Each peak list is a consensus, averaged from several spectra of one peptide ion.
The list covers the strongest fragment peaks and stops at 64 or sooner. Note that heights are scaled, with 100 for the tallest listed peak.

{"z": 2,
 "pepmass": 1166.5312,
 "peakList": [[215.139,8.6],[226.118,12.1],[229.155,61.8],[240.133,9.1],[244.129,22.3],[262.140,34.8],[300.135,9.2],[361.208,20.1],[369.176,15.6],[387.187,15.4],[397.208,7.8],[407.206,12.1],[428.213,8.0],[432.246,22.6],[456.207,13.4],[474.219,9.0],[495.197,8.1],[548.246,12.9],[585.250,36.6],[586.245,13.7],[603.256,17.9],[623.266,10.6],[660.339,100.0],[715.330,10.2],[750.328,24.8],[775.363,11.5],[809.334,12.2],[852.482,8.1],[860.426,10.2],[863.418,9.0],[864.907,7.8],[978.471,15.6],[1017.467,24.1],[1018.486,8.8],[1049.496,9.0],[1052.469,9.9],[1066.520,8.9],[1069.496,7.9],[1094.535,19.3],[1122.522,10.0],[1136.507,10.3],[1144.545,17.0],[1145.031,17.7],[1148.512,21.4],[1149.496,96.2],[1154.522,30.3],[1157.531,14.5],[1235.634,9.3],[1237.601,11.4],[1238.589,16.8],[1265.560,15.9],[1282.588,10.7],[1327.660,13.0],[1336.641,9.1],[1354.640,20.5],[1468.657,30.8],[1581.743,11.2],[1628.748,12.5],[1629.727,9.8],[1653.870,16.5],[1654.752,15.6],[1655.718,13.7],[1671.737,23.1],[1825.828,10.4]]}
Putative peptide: ITE[Carboxy]SEFLWQHNQDPMAVDK
How sure: tentative, 55%
Competing matches: ITESE[Carboxy]FLWQHNQDPMAVDK (tentative, 45%)
From protein: Transaldolase B (talB, P0A870)
Residues: 276-294
Protein's organism: Escherichia coli
Matched peaks for the leading candidate: 262.14 (y_2 +DK), 361.21 (y_3 +V), 432.25 (y_4 +A), 660.34 (y_6 +PM), 775.36 (y_7 +D), 1017.47 (y_9 +NQ), 1154.52 (y_10 +H), 1282.59 (y_11 +Q), 1468.66 (y_12 +W), 1581.74 (y_13 +L), 864.91 (y_14++ +F), 215.14 (b_2 +IT), 715.33 (b_11++), 244.13 (y_2-H2O), 1136.51 (y_10-H2O), 1265.56 (y_11-NH3), 586.25 (b_5-H2O), 1655.72 (b_13-NH3), 1157.53 (precursor-H2O++), 300.14 (int PMA), 495.20 (int HNQD), 1018.49 (y_9 13C)

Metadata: Derived from Escherichia coli. Fragmentation: HCD.